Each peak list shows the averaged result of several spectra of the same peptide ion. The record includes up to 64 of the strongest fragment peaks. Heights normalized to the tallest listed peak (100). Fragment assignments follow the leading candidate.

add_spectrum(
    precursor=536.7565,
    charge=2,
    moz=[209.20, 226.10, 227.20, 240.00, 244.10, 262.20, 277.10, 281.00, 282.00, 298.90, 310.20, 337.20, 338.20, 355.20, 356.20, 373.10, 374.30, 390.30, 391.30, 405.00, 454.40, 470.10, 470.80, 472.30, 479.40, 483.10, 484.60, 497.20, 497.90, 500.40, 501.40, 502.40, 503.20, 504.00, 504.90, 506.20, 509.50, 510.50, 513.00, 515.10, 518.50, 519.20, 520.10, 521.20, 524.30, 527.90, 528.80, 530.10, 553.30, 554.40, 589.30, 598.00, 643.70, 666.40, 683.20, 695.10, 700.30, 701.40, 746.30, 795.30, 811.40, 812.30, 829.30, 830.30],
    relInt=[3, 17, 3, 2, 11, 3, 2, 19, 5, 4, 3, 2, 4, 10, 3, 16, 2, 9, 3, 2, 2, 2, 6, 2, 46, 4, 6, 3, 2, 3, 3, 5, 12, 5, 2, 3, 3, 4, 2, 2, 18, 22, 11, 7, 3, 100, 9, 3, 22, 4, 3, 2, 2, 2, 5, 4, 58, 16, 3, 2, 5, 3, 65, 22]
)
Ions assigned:
527.90 → precursor-18(2+)
829.30 → y6
700.30 → y5
479.40 → y7(2+)
830.30 → y6 M+1
553.30 → y4
226.10 → b2-18
373.10 → b3
701.40 → y5 M+1
503.20 → b4-17
244.10 → b2
355.20 → b3-18
390.30 → y3
554.40 → y4 M+1
262.20 → y2
391.30 → y3 M+1
374.30 → b3 M+1
Call: DKEFYQSR (confidence 0.99)
PTMs: none | Theoretical neutral mass: 1071.4985 Da | Matched intensity: 66% | Cleavages seen: 6 of 7 | Protein: Succinate dehydrogenase [ubiquinone] iron-sulfur subunit, mitochondrial (sdh2, P21911) | Protein positions: 169-176 | Stretches of unproven order: S7-R8

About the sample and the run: Sample species: Schizosaccharomyces pombe. The fragments were produced by CID. Fragments were measured at unit resolution, so match them within 0.5 m/z.